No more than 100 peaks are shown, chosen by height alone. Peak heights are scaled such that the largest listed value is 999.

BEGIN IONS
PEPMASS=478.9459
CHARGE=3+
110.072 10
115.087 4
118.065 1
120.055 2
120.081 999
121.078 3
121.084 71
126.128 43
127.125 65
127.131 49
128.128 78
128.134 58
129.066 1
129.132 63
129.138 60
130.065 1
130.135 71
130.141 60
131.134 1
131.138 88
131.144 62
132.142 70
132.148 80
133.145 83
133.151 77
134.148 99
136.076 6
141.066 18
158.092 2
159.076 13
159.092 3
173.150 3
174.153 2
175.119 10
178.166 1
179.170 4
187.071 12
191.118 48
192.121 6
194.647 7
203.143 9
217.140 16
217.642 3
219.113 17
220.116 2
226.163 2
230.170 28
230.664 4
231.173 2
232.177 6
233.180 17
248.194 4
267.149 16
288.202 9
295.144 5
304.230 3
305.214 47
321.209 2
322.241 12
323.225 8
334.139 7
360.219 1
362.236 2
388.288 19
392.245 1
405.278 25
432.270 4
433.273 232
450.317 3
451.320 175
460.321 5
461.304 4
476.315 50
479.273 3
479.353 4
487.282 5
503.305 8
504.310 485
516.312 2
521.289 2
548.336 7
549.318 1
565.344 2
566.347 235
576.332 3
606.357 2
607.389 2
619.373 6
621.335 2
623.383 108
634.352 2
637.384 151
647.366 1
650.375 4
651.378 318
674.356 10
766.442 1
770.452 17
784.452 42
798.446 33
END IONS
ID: (+304.21)-QAFFADK(+304.21) (near certain)
Chemical formula: C55[13C]14H105N11[15N]4O17
Monoisotopic mass: 1433.8164 Da
Precursor error: -0.4 ppm
Source protein: Annexin (ANXA6, A0A9F2NVL4)
Protein positions: 396-402
Species: Python bivittatus
Precursor neutral mass: 1433.816 Da
Residues whose order the peaks leave open: none
Annotation:
mz,ion
120.081,imm. F
121.084,imm. F 13C
126.128,tag reporter
127.125,tag reporter
127.131,tag reporter
128.128,tag reporter
128.134,tag reporter
129.132,tag reporter
129.138,tag reporter
130.135,tag reporter
130.141,tag reporter
131.134,tag reporter
131.138,tag reporter
131.144,tag reporter
132.142,tag reporter
132.148,tag reporter
133.145,tag reporter
133.151,tag reporter
134.148,tag reporter
159.076,int. AD-CO
187.071,int. AD
191.118,int. AF-CO
192.121,int. AF-CO 13C
219.113,int. AF
220.116,int. AF 13C
226.163,y1^2
267.149,int. FF-CO
295.144,int. FF
305.214,intact tag
334.139,int. FAD
405.278,a1
433.273,b1
451.320,y1
476.315,a2
487.282,b2-NH3
504.310,b2
548.336,y2-H2O
549.318,y2-NH3
566.347,y2
619.373,y3-H2O
623.383,a3
634.352,b3-NH3
637.384,y3
651.378,b3
766.442,y4-H2O
770.452,a4
784.452,y4
798.446,b4

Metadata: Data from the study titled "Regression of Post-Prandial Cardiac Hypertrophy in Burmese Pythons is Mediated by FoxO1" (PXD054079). Organism of origin: Python bivittatus. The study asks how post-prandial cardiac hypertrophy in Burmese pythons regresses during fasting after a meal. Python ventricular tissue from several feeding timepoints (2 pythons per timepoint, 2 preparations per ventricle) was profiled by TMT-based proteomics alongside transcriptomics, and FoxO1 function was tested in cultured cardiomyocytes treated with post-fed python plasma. Sample details: material: heart ventricle tissue; mixed: pooled feeding timepoints (TMT multiplex). Peptides were generated by digestion with trypsin. For these measurements the instrument was Q Exactive HF-X. Processing: isotope clusters collapsed and converted to charge 1; other peaks left as measured.